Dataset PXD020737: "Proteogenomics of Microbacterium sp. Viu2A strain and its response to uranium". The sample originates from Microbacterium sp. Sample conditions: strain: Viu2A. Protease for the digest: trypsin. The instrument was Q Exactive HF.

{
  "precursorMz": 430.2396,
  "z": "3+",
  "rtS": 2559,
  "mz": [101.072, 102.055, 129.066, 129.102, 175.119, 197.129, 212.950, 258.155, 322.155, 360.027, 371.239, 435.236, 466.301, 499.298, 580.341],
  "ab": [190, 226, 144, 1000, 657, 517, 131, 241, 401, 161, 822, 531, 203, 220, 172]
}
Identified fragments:
y1 +R	175.119
y2 +M[Oxidation]	322.155
y3 +I	435.236
y2-CH4SO	258.155
y3-CH4SO	371.239
y4-CH4SO	499.298
b4-NH3	466.301
b5-NH3	580.341
a1	101.072
imm(E)	102.055
Interpretation: QLKLNEQIM[Oxidation]R (90%)
Molecular formula: C54H97N17O17S | Monoisotopic mass: 1287.6969 Da | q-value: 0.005 | Measured neutral mass: 1287.697 Da